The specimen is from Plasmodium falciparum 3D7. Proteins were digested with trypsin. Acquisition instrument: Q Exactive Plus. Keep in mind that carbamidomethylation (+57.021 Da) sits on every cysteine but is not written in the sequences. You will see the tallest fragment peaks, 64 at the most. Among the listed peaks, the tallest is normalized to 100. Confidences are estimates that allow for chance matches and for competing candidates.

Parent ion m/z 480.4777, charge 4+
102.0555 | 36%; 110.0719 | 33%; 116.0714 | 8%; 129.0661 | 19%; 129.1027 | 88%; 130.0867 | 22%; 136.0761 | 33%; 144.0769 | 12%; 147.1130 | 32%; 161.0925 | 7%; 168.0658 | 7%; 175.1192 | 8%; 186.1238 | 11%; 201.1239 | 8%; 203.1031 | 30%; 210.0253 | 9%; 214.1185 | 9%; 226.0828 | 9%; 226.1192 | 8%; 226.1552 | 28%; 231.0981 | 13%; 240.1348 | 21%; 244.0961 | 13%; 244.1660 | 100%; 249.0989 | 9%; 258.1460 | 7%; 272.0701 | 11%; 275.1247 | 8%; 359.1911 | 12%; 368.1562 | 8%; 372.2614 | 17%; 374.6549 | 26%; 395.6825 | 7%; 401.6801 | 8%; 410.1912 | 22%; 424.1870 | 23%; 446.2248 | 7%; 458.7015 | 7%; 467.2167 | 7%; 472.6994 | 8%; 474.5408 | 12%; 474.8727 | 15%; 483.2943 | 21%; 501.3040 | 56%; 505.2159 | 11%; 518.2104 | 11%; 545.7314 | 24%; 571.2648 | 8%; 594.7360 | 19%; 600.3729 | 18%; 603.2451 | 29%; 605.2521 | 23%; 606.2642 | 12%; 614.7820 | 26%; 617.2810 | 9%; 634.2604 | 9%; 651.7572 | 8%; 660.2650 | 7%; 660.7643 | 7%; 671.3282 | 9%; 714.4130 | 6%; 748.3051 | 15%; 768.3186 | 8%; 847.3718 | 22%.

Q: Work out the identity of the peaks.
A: 102.06 [imm. E]; 110.07 [imm. H]; 129.10 [y1-H2O]; 130.09 [y1-NH3]; 147.11 [y1]; 186.12 [internal-NV-CO]; 203.10 [a2]; 214.12 [internal-NV]; 226.16 [y2-H2O]; 231.10 [b2]; 240.13 [internal-EK-H2O]; 244.17 [y2]; 258.15 [internal-EK]; 275.12 [internal-HH]; 368.16 [b3]; 372.26 [y3]; 374.65 [b6 2+]; 424.19 [b7 2+]; 472.70 [b8-NH3 2+]; 483.29 [y4-H2O]; 501.30 [y4]; 505.22 [b4]; 518.21 [internal-HHEN]; 545.73 [b9 2+]; 594.74 [b10-NH3 2+]; 600.37 [y5]; 603.25 [b10 2+]; 606.26 [a5]; 634.26 [b5]; 651.76 [b11-NH3 2+]; 660.27 [b11 2+]; 660.76 [b11 2+ isotope]; 714.41 [y6]; 748.31 [b6]; 847.37 [b7]

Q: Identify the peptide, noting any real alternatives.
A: {"TEHHENVNEDNVEKPK": 0.99}

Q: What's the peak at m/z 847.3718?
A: Ion b7 is the peak at m/z 847.3718: the first 7 residues (TEHHENV), charge 1+.

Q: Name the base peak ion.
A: The peak at m/z 244.1660 is assigned to y2, which represents the last 2 residues (PK), charge 1+.

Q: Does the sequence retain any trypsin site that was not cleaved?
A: Zero missed sites.